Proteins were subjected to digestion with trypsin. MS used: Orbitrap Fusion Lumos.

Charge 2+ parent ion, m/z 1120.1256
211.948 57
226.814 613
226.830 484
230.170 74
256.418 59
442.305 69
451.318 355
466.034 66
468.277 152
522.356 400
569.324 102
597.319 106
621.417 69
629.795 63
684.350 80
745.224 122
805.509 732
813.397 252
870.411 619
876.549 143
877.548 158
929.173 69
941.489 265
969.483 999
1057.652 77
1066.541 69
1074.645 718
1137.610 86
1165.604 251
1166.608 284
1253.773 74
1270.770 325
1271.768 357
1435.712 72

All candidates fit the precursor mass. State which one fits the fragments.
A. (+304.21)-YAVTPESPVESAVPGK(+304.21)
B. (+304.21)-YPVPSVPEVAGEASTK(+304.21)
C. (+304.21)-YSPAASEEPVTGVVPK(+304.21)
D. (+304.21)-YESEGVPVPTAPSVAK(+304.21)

Answer: D
Count the b and y ions that match: 2 for A, 2 for B, 2 for C and 15 for D.

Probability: 0.99
Fragment assignments: 969.48 = b6 | 805.51 = y5 | 1074.65 = y8 | 870.41 = b5 | 522.36 = y2 | 1271.77 = y10 iso1 | 451.32 = y1 | 1270.77 = y10 | 1166.61 = b8 iso1 | 941.49 = a6 | 813.40 = b4 | 1165.60 = b8 | 877.55 = y6 iso1 | 468.28 = b1 | 876.55 = y6 | 597.32 = b2 | 569.32 = a2 | 1137.61 = a8 | 684.35 = b3 | 621.42 = y3 | 1066.54 = b7